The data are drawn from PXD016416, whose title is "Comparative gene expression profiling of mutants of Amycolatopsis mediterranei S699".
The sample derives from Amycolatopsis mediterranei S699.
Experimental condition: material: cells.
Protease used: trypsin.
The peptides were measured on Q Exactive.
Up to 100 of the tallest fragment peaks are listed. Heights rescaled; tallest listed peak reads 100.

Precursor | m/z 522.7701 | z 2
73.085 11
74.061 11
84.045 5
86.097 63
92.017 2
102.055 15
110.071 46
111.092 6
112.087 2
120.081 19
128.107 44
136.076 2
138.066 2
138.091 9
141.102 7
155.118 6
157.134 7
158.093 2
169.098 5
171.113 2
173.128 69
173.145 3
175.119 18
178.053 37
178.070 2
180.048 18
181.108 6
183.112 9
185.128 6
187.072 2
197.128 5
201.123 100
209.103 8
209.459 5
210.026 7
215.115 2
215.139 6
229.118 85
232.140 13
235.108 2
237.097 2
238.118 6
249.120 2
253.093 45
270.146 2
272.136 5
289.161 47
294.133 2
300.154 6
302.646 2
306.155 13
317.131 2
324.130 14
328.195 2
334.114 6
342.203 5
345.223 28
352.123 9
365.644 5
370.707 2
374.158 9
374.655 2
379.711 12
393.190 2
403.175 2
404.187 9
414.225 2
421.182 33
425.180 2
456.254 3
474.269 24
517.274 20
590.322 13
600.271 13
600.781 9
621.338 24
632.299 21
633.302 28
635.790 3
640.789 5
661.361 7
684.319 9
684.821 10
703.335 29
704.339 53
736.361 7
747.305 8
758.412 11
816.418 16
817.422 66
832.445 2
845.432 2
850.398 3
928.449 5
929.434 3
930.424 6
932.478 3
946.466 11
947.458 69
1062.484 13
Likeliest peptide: VEIADIDNR
ID confidence: 0.99
Other contenders: none close
PTMs: none | Chemical formula: C43H73N13O17 | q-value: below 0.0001 | Protein: Polyribonucleotide nucleotidyltransferase (pnp, A0A9R0UBP2) | Protein positions: 711-719 | Protein's organism: Amycolatopsis mediterranei
Peak assignments: immonium E-H2O at 84.045; immonium L/I at 86.097; immonium E at 102.055; immonium R-NH3 at 112.087; y1-NH3 at 158.093; y1 at 175.119; a2 at 201.123; b2 at 229.118; y2-NH3 at 272.136; y2 at 289.161; int. IAD at 300.154; b3 at 342.203; y3 at 404.187; y4 at 517.274; y5 at 632.299; y6 at 703.335; y7 at 816.418
Probably mixed in: LSSPATLNSR/2 at m/z 523.29, with y5 at 590.322; y6 at 661.361; y7 at 758.412; y9 at 932.478